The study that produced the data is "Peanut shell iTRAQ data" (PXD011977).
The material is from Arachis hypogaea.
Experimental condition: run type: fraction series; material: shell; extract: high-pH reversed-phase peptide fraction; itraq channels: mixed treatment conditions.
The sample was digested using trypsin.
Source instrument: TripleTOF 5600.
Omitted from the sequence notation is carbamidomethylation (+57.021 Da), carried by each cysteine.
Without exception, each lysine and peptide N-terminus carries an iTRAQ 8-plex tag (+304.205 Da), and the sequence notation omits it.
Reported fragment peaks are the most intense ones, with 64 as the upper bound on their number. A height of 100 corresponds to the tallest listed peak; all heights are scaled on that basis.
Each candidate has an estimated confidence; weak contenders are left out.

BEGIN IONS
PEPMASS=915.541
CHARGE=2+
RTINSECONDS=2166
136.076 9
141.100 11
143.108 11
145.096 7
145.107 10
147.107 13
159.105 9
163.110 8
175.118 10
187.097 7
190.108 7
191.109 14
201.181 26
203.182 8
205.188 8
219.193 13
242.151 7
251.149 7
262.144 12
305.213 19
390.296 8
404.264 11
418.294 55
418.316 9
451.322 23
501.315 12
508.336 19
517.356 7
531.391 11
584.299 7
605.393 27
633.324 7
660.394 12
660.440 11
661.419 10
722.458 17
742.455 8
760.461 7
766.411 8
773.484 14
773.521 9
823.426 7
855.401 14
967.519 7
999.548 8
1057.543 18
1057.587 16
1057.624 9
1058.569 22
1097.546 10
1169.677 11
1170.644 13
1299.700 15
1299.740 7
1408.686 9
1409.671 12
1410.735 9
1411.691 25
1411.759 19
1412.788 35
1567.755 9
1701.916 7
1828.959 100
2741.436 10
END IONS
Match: IIEIPSVSGENLVR - 0.90
Molecular formula: C74[13C]7H140N21[15N]O25
Neutral mass: 1829.067 Da
Fragment assignments:
m/z 175.118: y1
m/z 501.315: y4
m/z 1057.543: y10
m/z 1170.644: y11
m/z 1299.700: y12
m/z 1412.788: y13
m/z 418.294: b1
m/z 773.521: b4
m/z 390.296: a1
m/z 305.213: whole tag